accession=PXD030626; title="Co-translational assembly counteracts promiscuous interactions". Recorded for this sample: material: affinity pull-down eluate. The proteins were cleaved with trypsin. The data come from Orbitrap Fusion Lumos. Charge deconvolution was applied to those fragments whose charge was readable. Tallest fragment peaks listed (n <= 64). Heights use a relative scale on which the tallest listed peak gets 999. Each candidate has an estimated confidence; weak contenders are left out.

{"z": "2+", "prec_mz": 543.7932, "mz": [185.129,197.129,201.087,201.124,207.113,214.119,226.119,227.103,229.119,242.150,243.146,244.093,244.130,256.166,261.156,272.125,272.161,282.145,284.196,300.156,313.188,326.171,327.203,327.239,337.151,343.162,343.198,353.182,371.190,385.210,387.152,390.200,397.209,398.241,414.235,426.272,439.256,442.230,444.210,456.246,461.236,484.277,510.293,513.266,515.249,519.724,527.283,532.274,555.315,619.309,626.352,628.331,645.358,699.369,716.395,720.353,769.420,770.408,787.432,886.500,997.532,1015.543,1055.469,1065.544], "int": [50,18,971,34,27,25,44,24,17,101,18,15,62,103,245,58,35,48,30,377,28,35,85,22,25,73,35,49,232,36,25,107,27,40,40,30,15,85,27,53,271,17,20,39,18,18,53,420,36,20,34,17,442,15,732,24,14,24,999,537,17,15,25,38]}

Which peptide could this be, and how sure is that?
AEVAALAAENK
P(correct): 0.99
Not ruled out: -

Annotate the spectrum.
185.129,int. AL
201.087,b2
201.124,int. EV-CO
229.119,int. EV
242.150,int. VAA
243.146,y2-H2O
244.093,int. EN
244.130,y2-NH3
256.166,int. AAL
261.156,y2
272.125,int. AAE
272.161,a3
282.145,b3-H2O
300.156,b3
327.203,int. AALA
343.198,a4
353.182,b4-H2O
371.190,b4
385.210,int. LAAE
390.200,y3
414.235,a5
442.230,b5
444.210,y4-NH3
461.236,y4
515.249,y5-NH3
532.274,y5
555.315,b6
626.352,b7
628.331,y6-NH3
645.358,y6
699.369,y7-NH3
716.395,y7
769.420,y8-H2O
770.408,y8-NH3
787.432,y8
886.500,y9
997.532,y10-H2O
1015.543,y10

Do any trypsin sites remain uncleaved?
No missed cleavages.

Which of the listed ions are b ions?
b2, b3, b4, b5, b6 and b7.